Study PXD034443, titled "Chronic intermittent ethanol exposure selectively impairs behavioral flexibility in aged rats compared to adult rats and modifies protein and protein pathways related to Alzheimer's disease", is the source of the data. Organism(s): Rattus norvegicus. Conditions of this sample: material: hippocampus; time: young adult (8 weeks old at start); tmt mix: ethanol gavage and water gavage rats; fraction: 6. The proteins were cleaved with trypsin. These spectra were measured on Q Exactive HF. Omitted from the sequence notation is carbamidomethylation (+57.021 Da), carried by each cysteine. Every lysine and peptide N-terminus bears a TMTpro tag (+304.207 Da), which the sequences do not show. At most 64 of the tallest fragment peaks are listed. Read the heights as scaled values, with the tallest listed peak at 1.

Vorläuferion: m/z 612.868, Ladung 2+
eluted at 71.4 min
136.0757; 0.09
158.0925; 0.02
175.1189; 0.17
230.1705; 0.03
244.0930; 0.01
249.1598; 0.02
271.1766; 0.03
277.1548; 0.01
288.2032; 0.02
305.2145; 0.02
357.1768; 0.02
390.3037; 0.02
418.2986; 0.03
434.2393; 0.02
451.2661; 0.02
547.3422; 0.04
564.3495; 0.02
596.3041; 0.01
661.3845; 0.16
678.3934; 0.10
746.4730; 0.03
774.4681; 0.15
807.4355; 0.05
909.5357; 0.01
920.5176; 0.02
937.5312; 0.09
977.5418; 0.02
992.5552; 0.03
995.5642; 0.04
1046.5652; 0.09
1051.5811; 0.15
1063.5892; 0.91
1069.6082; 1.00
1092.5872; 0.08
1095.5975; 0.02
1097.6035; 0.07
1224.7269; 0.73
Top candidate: IENIYLR
Posterior probability: 50%
Also possible: IENIYIR (50%)
Precursor neutral mass: 1223.721 Da
Annotated peaks, taking the likeliest candidate: 175.12 = y1, 288.20 = y2, 451.27 = y3, 564.35 = y4, 678.39 = y5, 807.44 = y6, 418.30 = b1, 547.34 = b2, 661.38 = b3, 774.47 = b4, 937.53 = b5, 158.09 = y1-NH3, 271.18 = y2-NH3, 434.24 = y3-NH3, 390.30 = a1, 746.47 = a4, 909.54 = a5, 1224.73 = precursor, 357.18 = internal ENI, 136.08 = Y immonium, 305.21 = tag ion